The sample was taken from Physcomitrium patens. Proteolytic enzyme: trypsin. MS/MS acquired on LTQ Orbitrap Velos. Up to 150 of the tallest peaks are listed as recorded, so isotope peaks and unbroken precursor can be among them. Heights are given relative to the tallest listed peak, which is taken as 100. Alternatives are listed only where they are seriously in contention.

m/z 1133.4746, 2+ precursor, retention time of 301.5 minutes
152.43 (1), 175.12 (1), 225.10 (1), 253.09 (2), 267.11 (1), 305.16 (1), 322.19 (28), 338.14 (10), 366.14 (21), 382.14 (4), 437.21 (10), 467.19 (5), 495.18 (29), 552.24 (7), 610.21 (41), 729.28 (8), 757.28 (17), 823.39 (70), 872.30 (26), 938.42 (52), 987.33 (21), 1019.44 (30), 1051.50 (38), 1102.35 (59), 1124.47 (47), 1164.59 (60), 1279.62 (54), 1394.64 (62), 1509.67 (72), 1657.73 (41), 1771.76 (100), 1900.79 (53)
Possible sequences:
1. [+42.0106]-ADHEDFDDDLLDSALDDFR (99%)
Intensity explained: 96%
Bond coverage: 15 of 18
Protein: Uncharacterized protein (LOC112294162, A0A2K1L1U9)
Position in protein: 2-20
Protein's organism: Physcomitrium patens
Precursor neutral mass: 2264.935 Da
Peak assignments: y1 = 175.12, internal DH-CO = 225.10, internal DH = 253.09, internal HE = 267.11, y2-NH3 = 305.16, y2 = 322.19, a3 = 338.14, b3 = 366.14, internal DHE = 382.14, y3 = 437.21, a4 = 467.19, b4 = 495.18, y4 = 552.24, b5 = 610.21, a6 = 729.28, b6 = 757.28, y7 = 823.39, b7 = 872.30, y8 = 938.42, b8 = 987.33, y17 2+ = 1019.44, y9 = 1051.50, b9 = 1102.35, prec-H2O 2+ = 1124.47, y10 = 1164.59, y11 = 1279.62, y12 = 1394.64, y13 = 1509.67, y15 = 1771.76, y16 = 1900.79